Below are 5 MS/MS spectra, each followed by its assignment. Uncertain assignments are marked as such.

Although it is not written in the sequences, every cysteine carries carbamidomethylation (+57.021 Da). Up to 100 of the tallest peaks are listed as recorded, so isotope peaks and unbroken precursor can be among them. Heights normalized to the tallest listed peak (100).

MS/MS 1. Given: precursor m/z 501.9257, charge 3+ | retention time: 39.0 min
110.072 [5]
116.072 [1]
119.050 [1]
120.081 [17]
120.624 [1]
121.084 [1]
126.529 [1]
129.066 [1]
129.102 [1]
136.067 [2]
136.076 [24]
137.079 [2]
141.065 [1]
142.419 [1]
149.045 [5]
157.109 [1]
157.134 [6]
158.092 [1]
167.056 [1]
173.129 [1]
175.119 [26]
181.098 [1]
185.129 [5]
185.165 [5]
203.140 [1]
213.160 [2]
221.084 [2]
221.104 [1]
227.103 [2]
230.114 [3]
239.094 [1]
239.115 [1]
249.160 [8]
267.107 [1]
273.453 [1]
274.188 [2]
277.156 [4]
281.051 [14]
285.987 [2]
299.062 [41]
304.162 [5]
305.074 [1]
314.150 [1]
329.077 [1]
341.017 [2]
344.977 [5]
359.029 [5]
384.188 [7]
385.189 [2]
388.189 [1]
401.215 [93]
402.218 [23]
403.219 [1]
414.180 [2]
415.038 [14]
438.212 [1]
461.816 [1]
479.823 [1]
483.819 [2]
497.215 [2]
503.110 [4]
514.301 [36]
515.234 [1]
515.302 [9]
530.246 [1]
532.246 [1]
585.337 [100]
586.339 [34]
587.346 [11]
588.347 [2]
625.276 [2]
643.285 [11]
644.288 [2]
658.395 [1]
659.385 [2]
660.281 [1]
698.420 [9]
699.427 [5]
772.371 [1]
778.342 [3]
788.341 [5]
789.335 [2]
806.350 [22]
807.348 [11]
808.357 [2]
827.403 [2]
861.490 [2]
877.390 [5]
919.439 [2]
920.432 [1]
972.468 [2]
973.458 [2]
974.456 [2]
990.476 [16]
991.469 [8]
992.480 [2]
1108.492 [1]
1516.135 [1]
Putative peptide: FQ(+0.98)HTQYLALPER (prob. 99%)
Ion assignments: imm H 110.072; imm F 120.081; imm F iso1 121.084; imm Y 136.076; imm Y iso1 137.079; y1-H2O 157.109; int(LA-CO) 157.134; y1-NH3 158.092; y1 175.119; int(LA) 185.129; int(HT-H2O) 221.104; int(PE) 227.103; int(TQ) 230.114; int(HT) 239.115; int(YL-CO) 249.160; int(YL) 277.156; y2 304.162; y3-NH3 384.188; y3-NH3 iso1 385.189; y3 401.215; y3 iso1 402.218; y3 iso2 403.219; b3 414.180; b4-H2O 497.215; y4 514.301; b4 515.234; y4 iso1 515.302; y5 585.337; y5 iso1 586.339; y5 iso2 587.346; y5 iso3 588.347; b5-H2O 625.276; b5 643.285; b5 iso1 644.288; y6 698.420; y6 iso1 699.427; b6-H2O 788.341; b6 806.350; b6 iso1 807.348; b6 iso2 808.357; y7 861.490; b7 919.439; b8-H2O 972.468; b8-NH3 973.458; b8-NH3 iso1 974.456; b8 990.476

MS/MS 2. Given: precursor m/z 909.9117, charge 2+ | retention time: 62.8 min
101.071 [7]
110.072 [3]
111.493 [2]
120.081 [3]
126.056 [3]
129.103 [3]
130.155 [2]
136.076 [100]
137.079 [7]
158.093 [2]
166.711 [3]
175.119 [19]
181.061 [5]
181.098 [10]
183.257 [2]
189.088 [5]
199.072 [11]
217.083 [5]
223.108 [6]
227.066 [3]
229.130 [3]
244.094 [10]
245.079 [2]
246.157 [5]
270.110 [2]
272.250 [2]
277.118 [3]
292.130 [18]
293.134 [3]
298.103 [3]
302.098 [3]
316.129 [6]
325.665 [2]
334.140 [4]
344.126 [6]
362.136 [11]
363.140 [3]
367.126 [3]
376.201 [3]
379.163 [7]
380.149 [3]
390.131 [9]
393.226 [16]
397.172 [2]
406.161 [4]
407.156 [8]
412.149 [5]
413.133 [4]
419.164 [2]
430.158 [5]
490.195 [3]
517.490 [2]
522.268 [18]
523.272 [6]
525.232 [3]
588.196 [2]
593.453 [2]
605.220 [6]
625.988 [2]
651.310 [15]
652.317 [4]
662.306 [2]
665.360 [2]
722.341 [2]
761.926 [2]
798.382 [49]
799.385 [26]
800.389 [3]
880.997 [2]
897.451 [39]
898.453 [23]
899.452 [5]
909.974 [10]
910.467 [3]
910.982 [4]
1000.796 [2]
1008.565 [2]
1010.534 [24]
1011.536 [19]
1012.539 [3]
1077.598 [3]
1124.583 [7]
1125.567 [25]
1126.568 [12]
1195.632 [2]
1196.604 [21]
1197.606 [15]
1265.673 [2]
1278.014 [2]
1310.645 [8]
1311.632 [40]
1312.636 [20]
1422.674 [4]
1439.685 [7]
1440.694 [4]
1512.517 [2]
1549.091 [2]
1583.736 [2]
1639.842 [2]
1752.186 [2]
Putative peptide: ESYQDAN(+0.98)LVFEEFAR (prob. 99%)
Ion assignments: imm Q 101.071; imm F 120.081; imm Y 136.076; imm Y iso1 137.079; y1-NH3 158.093; y1 175.119; a2 189.088; b2-H2O 199.072; b2 217.083; y2-NH3 229.130; int(QD) 244.094; y2 246.157; int(FE) 277.118; int(YQ) 292.130; int(YQ) iso1 293.134; int(DAN(+0.98)) 302.098; b3-H2O 362.136; b3-H2O iso1 363.140; y3-NH3 376.201; int(SYQ) 379.163; b3 380.149; y3 393.226; int(FEE) 406.161; int(YQD) 407.156; int(QDAN(+0.98)) 430.158; b4-H2O 490.195; y4 522.268; y4 iso1 523.272; b5-H2O 605.220; y5 651.310; y5 iso1 652.317; y6 798.382; y6 iso1 799.385; y6 iso2 800.389; y7 897.451; y7 iso1 898.453; y7 iso2 899.452; y8 1010.534; y8 iso1 1011.536; y8 iso2 1012.539; y9 1125.567; y9 iso1 1126.568; y10 1196.604; y10 iso1 1197.606; y11 1311.632; y11 iso1 1312.636; y12 1439.685; y12 iso1 1440.694

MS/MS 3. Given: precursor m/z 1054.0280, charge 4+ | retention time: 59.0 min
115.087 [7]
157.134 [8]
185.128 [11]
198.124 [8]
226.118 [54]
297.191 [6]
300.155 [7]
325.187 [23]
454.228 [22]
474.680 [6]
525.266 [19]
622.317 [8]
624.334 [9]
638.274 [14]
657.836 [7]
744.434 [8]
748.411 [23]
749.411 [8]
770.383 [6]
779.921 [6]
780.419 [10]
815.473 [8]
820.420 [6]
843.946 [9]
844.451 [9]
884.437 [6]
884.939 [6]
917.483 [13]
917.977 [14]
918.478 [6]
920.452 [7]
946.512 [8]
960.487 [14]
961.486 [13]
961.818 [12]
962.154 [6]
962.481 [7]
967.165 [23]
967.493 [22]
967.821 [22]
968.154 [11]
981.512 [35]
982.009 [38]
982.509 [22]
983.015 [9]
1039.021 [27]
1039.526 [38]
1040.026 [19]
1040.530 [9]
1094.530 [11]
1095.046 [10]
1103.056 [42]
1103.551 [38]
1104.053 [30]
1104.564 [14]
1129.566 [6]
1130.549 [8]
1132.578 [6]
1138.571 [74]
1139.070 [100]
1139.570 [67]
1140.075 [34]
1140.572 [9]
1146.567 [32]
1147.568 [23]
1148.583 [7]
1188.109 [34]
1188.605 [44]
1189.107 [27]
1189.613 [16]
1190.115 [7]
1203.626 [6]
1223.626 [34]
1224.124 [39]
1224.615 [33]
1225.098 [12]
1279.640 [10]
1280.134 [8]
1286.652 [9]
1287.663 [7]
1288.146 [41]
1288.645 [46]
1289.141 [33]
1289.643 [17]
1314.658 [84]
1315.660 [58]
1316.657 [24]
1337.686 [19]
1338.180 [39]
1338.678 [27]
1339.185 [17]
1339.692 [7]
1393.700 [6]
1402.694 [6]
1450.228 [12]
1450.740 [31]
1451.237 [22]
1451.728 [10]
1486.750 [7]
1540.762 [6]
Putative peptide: ALVQAQHPDWPAPQVEAVAQDQFQGAARAWMAGTLQLGR (prob. 99%)
Ion assignments: a2 157.134; b2 185.128; int(PQ-CO) 198.124; int(PQ) 226.118; int(VEA) 300.155; int(PQV) 325.187; int(PQVE) 454.228; int(PQVEA) 525.266; b11(2+) 622.317; int(PQVEAV) 624.334; b12(2+) 657.836; y7 744.434; b7 748.411; b7 iso1 749.411; b14(2+) 770.383; y15(2+) 779.921; y15(2+) iso1 780.419; y8 815.473; y16(2+) 843.946; y16(2+) iso1 844.451; b16(2+) 884.437; b16(2+) iso1 884.939; y17(2+) 917.483; y17(2+) iso1 917.977; y17(2+) iso2 918.478; y9 946.512; b9 960.487; b9 iso1 961.486; b9 iso2 962.481; y27(3+) 967.165; y27(3+) iso1 967.493; y27(3+) iso2 967.821; y27(3+) iso3 968.154; y18(2+) 981.512; y18(2+) iso1 982.009; y18(2+) iso2 982.509; y18(2+) iso3 983.015; y19(2+) 1039.021; y19(2+) iso1 1039.526; y19(2+) iso2 1040.026; y19(2+) iso3 1040.530; y20-NH3(2+) 1094.530; y20(2+) 1103.056; y20(2+) iso1 1103.551; y20(2+) iso2 1104.053; y20(2+) iso3 1104.564; y21-H2O(2+) 1129.566; y10 1132.578; y21(2+) 1138.571; y21(2+) iso1 1139.070; y21(2+) iso2 1139.570; y21(2+) iso3 1140.075; b10 1146.567; b10 iso1 1147.568; y22(2+) 1188.109; y22(2+) iso1 1188.605; y22(2+) iso2 1189.107; y22(2+) iso3 1189.613; y11 1203.626; y23(2+) 1223.626; y23(2+) iso1 1224.124; y24-NH3(2+) 1279.640; y24-NH3(2+) iso1 1280.134; y24(2+) 1288.146; y24(2+) iso1 1288.645; y24(2+) iso2 1289.141; y24(2+) iso3 1289.643; b12 1314.658; b12 iso1 1315.660; b12 iso2 1316.657; y25(2+) 1337.686; y25(2+) iso1 1338.180; y25(2+) iso2 1338.678; y25(2+) iso3 1339.185; b13-H2O 1393.700; y27(2+) 1450.228; y27(2+) iso1 1450.740; y27(2+) iso2 1451.237; y27(2+) iso3 1451.728

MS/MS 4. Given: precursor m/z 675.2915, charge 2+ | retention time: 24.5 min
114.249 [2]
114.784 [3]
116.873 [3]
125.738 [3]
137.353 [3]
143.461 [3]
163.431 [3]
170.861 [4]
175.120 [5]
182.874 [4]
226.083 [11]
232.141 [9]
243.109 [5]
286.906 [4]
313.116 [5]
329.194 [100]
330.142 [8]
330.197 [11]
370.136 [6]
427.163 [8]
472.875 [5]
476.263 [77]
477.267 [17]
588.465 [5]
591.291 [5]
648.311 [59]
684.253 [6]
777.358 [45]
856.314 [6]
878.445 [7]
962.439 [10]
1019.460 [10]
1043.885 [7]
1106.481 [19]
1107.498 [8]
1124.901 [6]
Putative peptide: Q(+0.98)NSGGQEGDFPGR (prob. 45%) / QN(+0.98)SGGQEGDFPGR (prob. 40%) / QNSGGQEGDFPGR as its M+1 isotope (prob. 10%)
Ion assignments (best match): y1 175.120; b2-H2O 226.083; y2 232.141; int(GGQ) 243.109; b3-H2O 313.116; y3 329.194; int(SGGQ) 330.142; y3 iso1 330.197; b4-H2O 370.136; b5-H2O 427.163; y4 476.263; y4 iso1 477.267; y5 591.291; y6 648.311; b7-H2O 684.253; y7 777.358; b9-H2O 856.314; y9 962.439; y10 1019.460; y11 1106.481

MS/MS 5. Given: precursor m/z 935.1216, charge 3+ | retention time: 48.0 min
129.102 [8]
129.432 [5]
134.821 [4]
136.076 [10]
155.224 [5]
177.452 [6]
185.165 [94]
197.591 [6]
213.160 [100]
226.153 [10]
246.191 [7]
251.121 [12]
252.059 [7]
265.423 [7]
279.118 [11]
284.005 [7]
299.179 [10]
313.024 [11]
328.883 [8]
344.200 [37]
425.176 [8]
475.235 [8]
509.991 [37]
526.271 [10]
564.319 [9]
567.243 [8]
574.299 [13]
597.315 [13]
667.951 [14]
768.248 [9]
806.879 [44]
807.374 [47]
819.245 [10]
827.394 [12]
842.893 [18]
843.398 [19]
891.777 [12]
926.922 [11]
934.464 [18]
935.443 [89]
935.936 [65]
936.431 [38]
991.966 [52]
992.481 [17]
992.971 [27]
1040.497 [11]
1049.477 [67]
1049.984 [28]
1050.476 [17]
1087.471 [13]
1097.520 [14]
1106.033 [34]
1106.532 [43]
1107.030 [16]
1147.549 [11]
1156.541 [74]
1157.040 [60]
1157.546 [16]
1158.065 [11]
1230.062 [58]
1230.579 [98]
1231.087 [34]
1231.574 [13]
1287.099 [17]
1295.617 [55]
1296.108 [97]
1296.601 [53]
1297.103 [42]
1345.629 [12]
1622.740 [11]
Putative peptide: IVMFTIDIGEAPKGQDMETEAHQNK as its M+1 isotope (prob. 90%)
Ion assignments: y1-H2O 129.102; a2 185.165; b2 213.160; int(PK) 226.153; int(MF-CO) 251.121; int(MF) 279.118; b3 344.200; y4 526.271; b5-H2O 574.299; y5 597.315; y14(2+) 806.879; y14(2+) iso1 807.374; y7 827.394; y17-NH3(2+) 926.922; y18(2+) 991.966; y19(2+) 1049.477; y19(2+) iso1 1049.984; y9 1087.471; y20-NH3(2+) 1097.520; y20(2+) 1106.033; y20(2+) iso1 1106.532; y20(2+) iso2 1107.030; y21-H2O(2+) 1147.549; y21(2+) 1156.541; y21(2+) iso1 1157.040; y21(2+) iso2 1157.546; y22(2+) 1230.062; y23-NH3(2+) 1287.099; y23(2+) 1295.617; y23(2+) iso1 1296.108; y23(2+) iso2 1296.601; y23(2+) iso3 1297.103

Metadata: Organism: Homo sapiens. The enzyme used for digestion was trypsin. For these spectra the fragmentation method was HCD.